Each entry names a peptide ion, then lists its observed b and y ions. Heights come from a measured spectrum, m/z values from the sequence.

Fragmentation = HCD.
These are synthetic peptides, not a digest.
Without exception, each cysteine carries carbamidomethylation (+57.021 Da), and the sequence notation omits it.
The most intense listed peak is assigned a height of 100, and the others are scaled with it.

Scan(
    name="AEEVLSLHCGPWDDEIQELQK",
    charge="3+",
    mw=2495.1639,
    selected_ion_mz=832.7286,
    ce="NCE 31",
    x=np.array([147.113, 201.087, 275.171, 330.130, 388.255, 429.198, 517.298, 542.282, 629.314, 645.357, 758.441, 809.364, 877.894, 887.483, 934.436, 977.952, 1002.510, 1034.494, 1084.028, 1096.509, 1117.537, 1148.549, 1303.616, 1400.669, 1457.691, 1617.721]),
    int=np.array([15, 100, 16, 79, 18, 18, 15, 4, 3, 25, 20, 5, 29, 12, 8, 31, 20, 30, 15, 7, 21, 18, 4, 7, 14, 9]),
    ion=["y1+", "b2+", "y2+", "b3+", "y3+", "b4+", "y4+", "b5+", "b6+", "y5+", "y6+", "y13++", "y14++", "y7+", "y15++", "y16++", "y8+", "y17++", "y18++", "b10+", "y9+", "y19++", "y10+", "y11+", "y12+", "y13+"]
)

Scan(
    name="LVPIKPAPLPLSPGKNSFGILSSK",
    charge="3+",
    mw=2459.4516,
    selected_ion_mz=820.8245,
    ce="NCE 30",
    x=np.array([147.113, 213.160, 234.145, 310.213, 321.177, 423.297, 434.261, 540.806, 547.345, 604.366, 617.843, 661.359, 719.481, 751.435, 766.428, 822.970, 838.467, 871.496, 907.015, 929.618, 952.510, 955.541, 1019.588, 1076.130, 1080.605, 1124.657, 1137.626, 1226.787, 1234.679, 1321.711, 1531.848]),
    int=np.array([2, 11, 3, 4, 6, 1, 5, 1, 1, 3, 19, 8, 1, 1, 18, 1, 2, 19, 6, 3, 4, 100, 17, 3, 1, 29, 3, 1, 14, 4, 7]),
    ion=["y1+", "b2+", "y2+", "b3+", "y3+", "b4+", "y4+", "y10++", "y5+", "y6+", "y12++", "y13++", "b7+", "y7+", "y15++", "y16++", "y8+", "y17++", "y18++", "b9+", "y9+", "y19++", "y20++", "y21++", "y10+", "y22++", "y11+", "b12+", "y12+", "y13+", "y15+"]
)

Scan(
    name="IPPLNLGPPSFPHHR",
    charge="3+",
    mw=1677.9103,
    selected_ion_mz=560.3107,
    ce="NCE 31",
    x=np.array([175.119, 211.144, 225.122, 273.648, 308.197, 312.178, 347.183, 439.225, 449.237, 487.751, 516.262, 535.324, 546.290, 572.804, 629.826, 648.408, 686.368, 693.358, 705.429, 734.894, 780.390, 783.420, 802.482, 877.443, 974.495, 986.567, 1031.517, 1144.601, 1258.644, 1371.728]),
    int=np.array([20, 37, 8, 44, 8, 17, 7, 9, 14, 41, 20, 14, 100, 8, 17, 3, 9, 15, 15, 62, 19, 24, 1, 51, 44, 2, 42, 8, 7, 2]),
    ion=["y1+", "b2+", "y3++", "y4++", "b3+", "y2+", "y5++", "y7++", "y3+", "y8++", "y9++", "b5+", "y4+", "y10++", "y11++", "b6+", "y12++", "y5+", "b7+", "y13++", "y6+", "y14++", "b8+", "y7+", "y8+", "b10+", "y9+", "y10+", "y11+", "y12+"]
)

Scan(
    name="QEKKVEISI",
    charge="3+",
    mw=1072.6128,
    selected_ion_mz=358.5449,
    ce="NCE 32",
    x=np.array([132.102, 219.134, 258.108, 371.708, 386.203, 742.409]),
    int=np.array([100, 25, 9, 10, 16, 6]),
    ion=["y1+", "y2+", "b2+", "b6++", "b3+", "b6+"]
)

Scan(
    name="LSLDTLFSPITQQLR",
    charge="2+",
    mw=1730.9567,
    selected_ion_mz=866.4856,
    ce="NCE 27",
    x=np.array([175.119, 201.123, 288.203, 314.207, 416.262, 428.256, 429.234, 471.772, 530.282, 544.320, 545.306, 601.848, 643.366, 645.368, 652.372, 709.886, 758.452, 766.428, 790.435, 809.944, 855.505, 877.467, 942.537, 974.519, 1087.603, 1089.605, 1188.651, 1202.689, 1303.737, 1316.710, 1418.764, 1444.768, 1531.848, 1557.852]),
    int=np.array([4, 8, 3, 2, 5, 1, 11, 1, 17, 7, 1, 1, 14, 12, 1, 1, 2, 2, 7, 1, 83, 6, 91, 1, 1, 100, 1, 22, 11, 1, 9, 1, 1, 1]),
    ion=["y1+", "b2+", "y2+", "b3+", "y3+", "y7++", "b4+", "y8++", "b5+", "y4+", "y9++", "y10++", "b6+", "y5+", "y11++", "y12++", "y6+", "y13++", "b7+", "y14++", "y7+", "b8+", "y8+", "b9+", "b10+", "y9+", "b11+", "y10+", "y11+", "b12+", "y12+", "b13+", "y13+", "b14+"]
)

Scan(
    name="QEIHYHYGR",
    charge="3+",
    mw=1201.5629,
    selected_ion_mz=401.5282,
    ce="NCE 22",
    x=np.array([175.119, 198.106, 232.140, 258.108, 266.635, 348.167, 371.193, 395.204, 416.696, 473.238, 508.251, 514.733, 532.263, 537.759, 671.315, 695.326, 832.385]),
    int=np.array([3, 3, 14, 6, 26, 57, 1, 69, 100, 51, 2, 1, 29, 18, 1, 18, 1]),
    ion=["y1+", "y3++", "y2+", "b2+", "y4++", "y5++", "b3+", "y3+", "y6++", "y7++", "b4+", "b8++", "y4+", "y8++", "b5+", "y5+", "y6+"]
)

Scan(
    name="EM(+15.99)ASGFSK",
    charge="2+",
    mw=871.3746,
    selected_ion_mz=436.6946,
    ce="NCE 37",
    x=np.array([147.113, 234.145, 277.085, 381.213, 438.235, 525.267, 596.304]),
    int=np.array([45, 100, 7, 20, 37, 45, 59]),
    ion=["y1+", "y2+", "b2+", "y3+", "y4+", "y5+", "y6+"]
)